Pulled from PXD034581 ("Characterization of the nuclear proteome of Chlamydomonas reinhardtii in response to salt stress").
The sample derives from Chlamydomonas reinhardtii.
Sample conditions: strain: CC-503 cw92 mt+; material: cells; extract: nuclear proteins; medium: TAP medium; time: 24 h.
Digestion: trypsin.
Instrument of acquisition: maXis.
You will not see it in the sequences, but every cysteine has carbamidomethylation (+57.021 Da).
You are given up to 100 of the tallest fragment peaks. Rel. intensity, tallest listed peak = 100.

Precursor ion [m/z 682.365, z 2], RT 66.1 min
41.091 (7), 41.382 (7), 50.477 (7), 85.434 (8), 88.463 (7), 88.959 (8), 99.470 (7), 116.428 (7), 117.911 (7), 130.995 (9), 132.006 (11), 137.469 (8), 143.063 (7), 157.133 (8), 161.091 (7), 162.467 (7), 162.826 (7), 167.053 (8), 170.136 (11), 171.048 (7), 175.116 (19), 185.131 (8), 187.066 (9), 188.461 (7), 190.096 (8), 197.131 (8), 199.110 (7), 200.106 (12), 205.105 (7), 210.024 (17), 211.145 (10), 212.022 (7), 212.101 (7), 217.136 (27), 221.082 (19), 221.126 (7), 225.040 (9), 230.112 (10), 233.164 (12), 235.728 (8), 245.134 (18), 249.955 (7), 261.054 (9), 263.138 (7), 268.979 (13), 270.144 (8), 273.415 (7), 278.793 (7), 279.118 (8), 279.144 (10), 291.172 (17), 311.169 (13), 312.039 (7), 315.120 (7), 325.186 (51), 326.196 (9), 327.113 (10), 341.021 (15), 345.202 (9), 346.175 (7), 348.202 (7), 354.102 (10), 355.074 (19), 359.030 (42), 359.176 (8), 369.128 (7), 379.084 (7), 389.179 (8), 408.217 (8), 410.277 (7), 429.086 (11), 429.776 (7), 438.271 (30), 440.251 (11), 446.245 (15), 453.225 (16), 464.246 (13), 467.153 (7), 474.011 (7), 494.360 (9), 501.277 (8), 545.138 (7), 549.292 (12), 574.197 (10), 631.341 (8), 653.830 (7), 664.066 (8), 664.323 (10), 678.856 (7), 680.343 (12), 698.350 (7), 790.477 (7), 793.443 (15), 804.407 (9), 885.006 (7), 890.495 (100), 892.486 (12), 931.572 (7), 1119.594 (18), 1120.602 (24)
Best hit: IMTQPINLMFR
Chance of being right: 99%
Modified residues: none
Explained intensity: 32%
Cleavages seen: 7 of 10
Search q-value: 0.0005
Taxon: Chlamydomonas reinhardtii
Observed mass: 1362.715 Da
Residues whose order the peaks leave open: I1-M2, N7-L8, M9-F10
Fragment assignments:
175.116  y1
217.136  a2
245.134  b2
325.186  PIN internal
346.175  b3
359.176  NLM internal
438.271  PINL internal
440.251  TQPI internal
453.225  y3
549.292  y4-NH3
680.343  y5
793.443  y6
890.495  y7
1119.594  y9
1120.602  y9 iso1